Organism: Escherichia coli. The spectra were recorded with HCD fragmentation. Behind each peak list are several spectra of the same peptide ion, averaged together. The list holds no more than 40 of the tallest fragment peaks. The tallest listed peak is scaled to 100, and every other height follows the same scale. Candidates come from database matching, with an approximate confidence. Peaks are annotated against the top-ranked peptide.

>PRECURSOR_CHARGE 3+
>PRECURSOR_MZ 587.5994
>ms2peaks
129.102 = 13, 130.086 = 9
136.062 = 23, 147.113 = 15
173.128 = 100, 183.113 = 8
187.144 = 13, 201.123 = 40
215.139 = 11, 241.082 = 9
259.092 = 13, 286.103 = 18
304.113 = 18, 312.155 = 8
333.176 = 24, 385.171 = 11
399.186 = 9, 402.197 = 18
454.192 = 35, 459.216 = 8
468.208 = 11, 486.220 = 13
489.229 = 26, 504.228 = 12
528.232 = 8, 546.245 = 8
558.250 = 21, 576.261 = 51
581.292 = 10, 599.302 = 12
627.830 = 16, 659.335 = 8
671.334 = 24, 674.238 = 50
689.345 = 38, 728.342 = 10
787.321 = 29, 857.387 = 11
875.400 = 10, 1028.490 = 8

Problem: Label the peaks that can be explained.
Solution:
129.10 y1-18
130.09 y1-17
147.11 y1
173.13 a2
183.11 b2-18
187.14 internal-TL-28
201.12 b2
215.14 internal-TL
241.08 internal-EE-18
259.09 internal-EE
286.10 internal-SDT-18
304.11 internal-SDT
333.18 y3
385.17 b4-18
402.20 y4-98
486.22 b5-18
489.23 y5-98
504.23 b5
576.26 y6-98
599.30 b6-18
674.24 y6
689.35 y7-98
728.34 b7-18
787.32 y7
857.39 b8-18
875.40 b8

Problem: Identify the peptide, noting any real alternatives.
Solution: SLSDTLEEVLSSS[Phospho]GEK (confidence 0.85) or SLSDTLEEVLSS[Phospho]SGEK (confidence 0.10)
These differ only in where the modification sits.